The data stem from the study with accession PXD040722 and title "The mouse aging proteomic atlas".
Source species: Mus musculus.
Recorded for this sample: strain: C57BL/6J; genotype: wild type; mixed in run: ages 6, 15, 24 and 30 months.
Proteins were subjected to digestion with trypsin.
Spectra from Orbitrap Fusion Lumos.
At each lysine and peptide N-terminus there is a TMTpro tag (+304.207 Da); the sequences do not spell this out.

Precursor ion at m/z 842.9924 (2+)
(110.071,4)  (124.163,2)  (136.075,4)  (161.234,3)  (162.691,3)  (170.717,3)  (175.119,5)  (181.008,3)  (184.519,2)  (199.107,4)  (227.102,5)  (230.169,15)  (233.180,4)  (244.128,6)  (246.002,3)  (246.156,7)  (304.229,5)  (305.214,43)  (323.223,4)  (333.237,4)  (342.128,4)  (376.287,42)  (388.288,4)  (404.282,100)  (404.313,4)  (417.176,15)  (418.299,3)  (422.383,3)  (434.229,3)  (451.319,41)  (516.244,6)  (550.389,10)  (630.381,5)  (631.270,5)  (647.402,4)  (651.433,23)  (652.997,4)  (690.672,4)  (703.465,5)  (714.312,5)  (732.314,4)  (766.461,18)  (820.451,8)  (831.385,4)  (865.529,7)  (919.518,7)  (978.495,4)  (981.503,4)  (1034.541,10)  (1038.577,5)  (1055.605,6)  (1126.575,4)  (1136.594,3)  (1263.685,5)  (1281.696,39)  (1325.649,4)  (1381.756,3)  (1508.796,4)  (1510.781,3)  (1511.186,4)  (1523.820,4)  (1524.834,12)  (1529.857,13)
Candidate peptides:
  VPEW(kyn)VDTVK (confidence 0.90)
Theoretical neutral mass: 1683.9693 Da | Precursor error: +0.6 ppm | Bond coverage: 7 of 8 | Neutral mass: 1683.970 Da | Stretches of unproven order: P2-E3
Peak labels:
(110.071,4) [unassigned]  (124.163,2) [unassigned]  (136.075,4) [unassigned]  (161.234,3) [unassigned]  (162.691,3) [unassigned]  (170.717,3) [unassigned]  (175.119,5) [unassigned]  (181.008,3) [unassigned]  (184.519,2) [unassigned]  (199.107,4) [internal PE-CO]  (227.102,5) [internal PE]  (230.169,15) [unassigned]  (233.180,4) [unassigned]  (244.128,6) [unassigned]  (246.002,3) [unassigned]  (246.156,7) [unassigned]  (304.229,5) [unassigned]  (305.214,43) [intact tag]  (323.223,4) [unassigned]  (333.237,4) [unassigned]  (342.128,4) [unassigned]  (376.287,42) [a1]  (388.288,4) [unassigned]  (404.282,100) [b1]  (404.313,4) [unassigned]  (417.176,15) [internal PEW(kyn)]  (418.299,3) [unassigned]  (422.383,3) [unassigned]  (434.229,3) [unassigned]  (451.319,41) [y1]  (516.244,6) [internal PEW(kyn)V]  (550.389,10) [y2]  (630.381,5) [b3]  (631.270,5) [internal PEW(kyn)VD]  (647.402,4) [unassigned]  (651.433,23) [y3]  (652.997,4) [unassigned]  (690.672,4) [unassigned]  (703.465,5) [unassigned]  (714.312,5) [unassigned]  (732.314,4) [internal PEW(kyn)VDT]  (766.461,18) [y4]  (820.451,8) [b4]  (831.385,4) [unassigned]  (865.529,7) [y5]  (919.518,7) [b5]  (978.495,4) [unassigned]  (981.503,4) [unassigned]  (1034.541,10) [b6]  (1038.577,5) [y6-NH3]  (1055.605,6) [y6]  (1126.575,4) [unassigned]  (1136.594,3) [unassigned]  (1263.685,5) [y8-H2O]  (1281.696,39) [y8]  (1325.649,4) [unassigned]  (1381.756,3) [unassigned]  (1508.796,4) [unassigned]  (1510.781,3) [unassigned]  (1511.186,4) [unassigned]  (1523.820,4) [unassigned]  (1524.834,12) [unassigned]  (1529.857,13) [unassigned]